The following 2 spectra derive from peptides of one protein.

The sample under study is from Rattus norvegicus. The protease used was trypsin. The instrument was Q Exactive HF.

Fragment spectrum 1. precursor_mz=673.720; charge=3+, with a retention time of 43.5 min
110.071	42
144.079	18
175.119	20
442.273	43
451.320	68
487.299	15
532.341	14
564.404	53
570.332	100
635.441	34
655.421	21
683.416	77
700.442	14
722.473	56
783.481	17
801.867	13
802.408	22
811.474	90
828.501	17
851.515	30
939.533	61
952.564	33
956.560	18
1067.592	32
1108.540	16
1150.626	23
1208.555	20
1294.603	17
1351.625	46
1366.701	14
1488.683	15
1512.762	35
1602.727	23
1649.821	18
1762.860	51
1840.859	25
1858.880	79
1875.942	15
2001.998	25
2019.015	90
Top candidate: [TMTpro]-HQLQQQTESALK[TMTpro] [near certain, 99%]
Fragment ions:
110.071	42	H immonium
144.079	18	none
175.119	20	none
442.273	43	b1
451.320	68	y1
487.299	15	none
532.341	14	none
564.404	53	y2
570.332	100	b2
635.441	34	y3
655.421	21	a3
683.416	77	b3
700.442	14	none
722.473	56	y4
783.481	17	a4
801.867	13	none
802.408	22	none
811.474	90	b4
828.501	17	none
851.515	30	y5
939.533	61	b5
952.564	33	y6
956.560	18	none
1067.592	32	b6
1108.540	16	none
1150.626	23	b7-H2O
1208.555	20	none
1294.603	17	none
1351.625	46	none
1366.701	14	b9-H2O
1488.683	15	none
1512.762	35	none
1602.727	23	none
1649.821	18	none
1762.860	51	none
1840.859	25	none
1858.880	79	none
1875.942	15	none
2001.998	25	none
2019.015	90	none

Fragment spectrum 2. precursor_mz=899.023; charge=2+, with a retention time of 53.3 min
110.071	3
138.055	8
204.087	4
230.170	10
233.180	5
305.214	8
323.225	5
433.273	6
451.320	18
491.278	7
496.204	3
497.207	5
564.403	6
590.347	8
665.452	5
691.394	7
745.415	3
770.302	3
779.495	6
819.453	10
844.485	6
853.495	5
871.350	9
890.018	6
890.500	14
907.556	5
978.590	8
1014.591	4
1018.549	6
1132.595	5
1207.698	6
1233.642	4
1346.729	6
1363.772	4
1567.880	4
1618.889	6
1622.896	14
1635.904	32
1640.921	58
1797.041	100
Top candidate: [TMTpro]-GEVTQAQNTLK[TMTpro] [near certain, 99%]
Fragment ions:
110.071	3	none
138.055	8	none
204.087	4	none
230.170	10	none
233.180	5	none
305.214	8	intact tag
323.225	5	none
433.273	6	none
451.320	18	y1
491.278	7	b2
496.204	3	none
497.207	5	none
564.403	6	y2
590.347	8	b3
665.452	5	y3
691.394	7	b4
745.415	3	none
770.302	3	none
779.495	6	y4
819.453	10	b5
844.485	6	none
853.495	5	none
871.350	9	none
890.018	6	parent-H2O^2
890.500	14	none
907.556	5	y5
978.590	8	y6
1014.591	4	none
1018.549	6	b7
1132.595	5	b8
1207.698	6	y8
1233.642	4	b9
1346.729	6	b10
1363.772	4	none
1567.880	4	none
1618.889	6	none
1622.896	14	none
1635.904	32	none
1640.921	58	none
1797.041	100	parent

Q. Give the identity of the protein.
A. Early endosome antigen 1 (Eea1, A0A8I6AIN6).